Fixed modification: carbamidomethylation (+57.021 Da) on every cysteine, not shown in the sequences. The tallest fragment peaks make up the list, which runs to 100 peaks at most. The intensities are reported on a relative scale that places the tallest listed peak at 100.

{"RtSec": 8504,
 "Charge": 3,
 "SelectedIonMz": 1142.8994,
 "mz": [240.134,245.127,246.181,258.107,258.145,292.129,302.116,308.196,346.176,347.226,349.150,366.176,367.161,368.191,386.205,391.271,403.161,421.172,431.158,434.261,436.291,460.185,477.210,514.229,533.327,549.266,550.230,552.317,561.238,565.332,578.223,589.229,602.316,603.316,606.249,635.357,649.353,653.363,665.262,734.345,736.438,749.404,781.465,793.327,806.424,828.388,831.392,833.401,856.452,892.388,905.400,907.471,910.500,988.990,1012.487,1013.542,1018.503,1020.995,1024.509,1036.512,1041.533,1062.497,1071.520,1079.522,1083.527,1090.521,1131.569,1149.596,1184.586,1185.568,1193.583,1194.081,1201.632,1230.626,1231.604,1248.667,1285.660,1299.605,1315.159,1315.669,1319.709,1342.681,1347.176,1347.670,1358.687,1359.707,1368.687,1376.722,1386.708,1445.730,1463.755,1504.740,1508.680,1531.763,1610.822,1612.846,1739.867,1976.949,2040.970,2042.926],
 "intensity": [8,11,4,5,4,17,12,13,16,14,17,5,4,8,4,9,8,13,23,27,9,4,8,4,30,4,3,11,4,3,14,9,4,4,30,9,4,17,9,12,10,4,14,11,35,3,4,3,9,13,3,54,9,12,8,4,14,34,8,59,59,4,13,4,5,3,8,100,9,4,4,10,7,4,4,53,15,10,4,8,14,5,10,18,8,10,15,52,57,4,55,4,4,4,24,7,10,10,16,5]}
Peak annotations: y2 246.181; y3 347.226; y4 434.261; y5 533.327; y7 749.404; y8 806.424; y9 907.471; y10 1036.512; y11 1149.596; y12 1248.667; y13 1319.709; y14 1376.722; y15 1463.755; y16 1610.822; y17 1739.867; y20 2040.970; y20²⁺ 1020.995; y21²⁺ 1071.520; y23²⁺ 1193.583; y26²⁺ 1347.176; b3 349.150; b4 477.210; b5 606.249; b6 734.345; b7 831.392; b9 1041.533; b11 1285.660; b12 1386.708; y10-H2O 1018.503; y14-NH3 1359.707; y15-H2O 1445.730; y20-CH4SO²⁺ 988.990; y20-NH3²⁺ 1012.487; y21-H2O²⁺ 1062.497; b4-NH3 460.185; b5-NH3 589.229; b9-NH3 1024.509; b12-H2O 1368.687; a9 1013.542; int EK-H2O 240.134; int PF 245.127; int QE 258.107; int EK 258.145; int QY 292.129; int PGM[+15.9949] 302.116; int PPL 308.196; int PFT 346.176; int QEK-H2O 368.191; int QEK 386.205; int TPGM[+15.9949] 403.161; int YQE 421.172; int PGM[+15.9949]E 431.158; int KPPL 436.291; int YQEK 549.266; int PPLPF 552.317; int PGM[+15.9949]EF 578.223; int PPLPFT 653.363; int PGM[+15.9949]EFS 665.262; y23²⁺+i 1194.081; y26²⁺+i 1347.670
First choice: GQYQEKPPLPFTPGM[+15.9949]EFSGAVLETGTDVSTVK
Confidence: firm, 99%
Modified residues: oxidation on M15; Elemental formula: C153H236N36O51S; Theoretical neutral mass: 3425.6701 Da; Error: +1.8 ppm; Matched intensity: 82%; Bonds covered: 23 of 31; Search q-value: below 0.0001; Protein: Quinone oxidoreductase-like protein 2 (Cryzl2, Q3UNZ8); Taxon: Mus musculus

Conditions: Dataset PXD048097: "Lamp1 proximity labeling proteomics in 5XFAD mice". Sample from Mus musculus. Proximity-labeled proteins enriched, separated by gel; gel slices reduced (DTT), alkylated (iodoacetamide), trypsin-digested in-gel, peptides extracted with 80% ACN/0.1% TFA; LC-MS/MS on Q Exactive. enzyme=trypsin. The fragmentation method was HCD, and the measurements were made on Q Exactive.